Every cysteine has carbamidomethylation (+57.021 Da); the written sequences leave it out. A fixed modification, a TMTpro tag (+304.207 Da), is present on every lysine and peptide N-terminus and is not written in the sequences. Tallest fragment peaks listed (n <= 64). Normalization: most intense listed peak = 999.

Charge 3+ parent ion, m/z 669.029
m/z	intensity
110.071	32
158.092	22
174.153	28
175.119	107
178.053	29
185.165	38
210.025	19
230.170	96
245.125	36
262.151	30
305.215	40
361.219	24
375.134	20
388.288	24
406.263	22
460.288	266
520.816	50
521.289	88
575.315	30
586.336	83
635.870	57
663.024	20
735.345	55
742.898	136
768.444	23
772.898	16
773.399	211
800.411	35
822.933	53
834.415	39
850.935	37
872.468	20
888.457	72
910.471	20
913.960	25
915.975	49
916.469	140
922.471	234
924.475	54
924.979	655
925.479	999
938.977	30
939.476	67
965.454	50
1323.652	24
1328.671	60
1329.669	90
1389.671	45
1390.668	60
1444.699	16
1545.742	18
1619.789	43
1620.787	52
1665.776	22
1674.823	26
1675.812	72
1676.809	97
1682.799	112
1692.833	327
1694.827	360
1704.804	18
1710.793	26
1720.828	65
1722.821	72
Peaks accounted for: y1 +R (175.119), y2 +S (262.151), y3 +V (361.219), y4 +V (460.288), y5 +D (575.315), y6 +C (735.345), y7 +V (834.415), y8 +M (965.454), y10++ +SK (742.898), y11++ +D (800.411), b1 +T (406.263), b2 +D (521.289), b4++ +SK (520.816), b5++ +M (586.336), b6++ +V (635.870), b8++ +CD (773.399), b9++ +V (822.933), b10++ +V (872.468), b11++ +S (915.975), y1-NH3 (158.092), y2-NH3 (245.125), parent-H2O+++ (663.024), int VCD (375.134), whole tag (305.215)
Suggested sequence: TDSKMVCDVVSR 99%
Modified residues: only the fixed ones
Elemental formula: C71[13C]14H147N19[15N]4O27S2
Cleavages seen: 10 of 11
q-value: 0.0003
Protein's organism: Mus musculus
Precursor neutral mass: 2004.065 Da
Residues whose order the peaks leave open: S3-K4

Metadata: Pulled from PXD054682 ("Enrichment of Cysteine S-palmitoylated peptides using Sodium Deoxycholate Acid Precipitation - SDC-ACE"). Species listed for the study: Acyrthosiphon pisum and Mus musculus. Experimental condition: material: tissue membrane protein fraction (pooled TMT mix of six tissues); tmt channels: kidney, heart, brain, liver, brown adipose tissue, white adipose tissue (2 replicates each), tissue mixture; extract: SDC-ACE enriched de-palmitoylated peptides; method: TMTpro labelling, high pH RP fractionation, Orbitrap Exploris 480, HCD; fraction: high pH fraction 05. Protease used: trypsin. Which fragmentation method? HCD.